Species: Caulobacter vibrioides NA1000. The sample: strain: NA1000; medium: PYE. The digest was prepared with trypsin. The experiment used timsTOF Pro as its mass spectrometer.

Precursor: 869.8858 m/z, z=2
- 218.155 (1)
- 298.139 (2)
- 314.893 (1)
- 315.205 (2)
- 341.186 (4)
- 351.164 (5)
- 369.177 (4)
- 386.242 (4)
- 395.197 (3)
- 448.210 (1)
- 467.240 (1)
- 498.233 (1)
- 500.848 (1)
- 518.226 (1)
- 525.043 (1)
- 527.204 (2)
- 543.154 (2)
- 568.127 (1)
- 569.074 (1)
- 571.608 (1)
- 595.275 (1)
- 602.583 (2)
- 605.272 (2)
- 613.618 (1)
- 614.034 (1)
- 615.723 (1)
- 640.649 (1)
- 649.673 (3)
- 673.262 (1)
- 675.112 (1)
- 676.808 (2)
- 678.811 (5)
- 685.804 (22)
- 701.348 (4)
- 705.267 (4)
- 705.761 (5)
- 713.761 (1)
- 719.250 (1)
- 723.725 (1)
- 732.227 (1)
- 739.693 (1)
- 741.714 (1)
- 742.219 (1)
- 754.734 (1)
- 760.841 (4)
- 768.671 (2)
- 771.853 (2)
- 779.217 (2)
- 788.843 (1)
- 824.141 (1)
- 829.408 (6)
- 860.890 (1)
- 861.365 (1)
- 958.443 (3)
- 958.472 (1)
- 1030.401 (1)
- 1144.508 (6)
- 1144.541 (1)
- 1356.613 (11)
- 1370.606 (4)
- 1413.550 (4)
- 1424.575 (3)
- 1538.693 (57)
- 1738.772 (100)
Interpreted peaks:
- 315.205: y3
- 386.242: y4
- 701.348: y7
- 829.408: y9
- 958.443: y10
- 1144.508: y12
- 1370.606: y14
- 685.804: y14++
- 1538.693: y16
- 298.139: b3
- 369.177: b4
- 595.275: b6
- 1424.575: b15
- 676.808: y14-H2O++
- 760.841: y16-H2O++
- 351.164: b4-H2O
- 448.210: b5-H2O
- 860.890: p-H2O++
- 861.365: p-NH3++
- 1738.772: p
Peptide call: EAPAPEGEEGAEGEAPAK (firm)
Mods: none
Formula: C72H111N19O31
Precursor mass error: -7.1 ppm
Matched intensity: 72%
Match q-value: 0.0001
Protein match: Flagellar FliL protein (fliL, B8GXB6)
Location: 8-25
Observed mass: 1737.757 Da
Order not fixed by the main ion series: E1-A2, P5-E6, G7-E8, G10-A11, E12-E14, P16-K18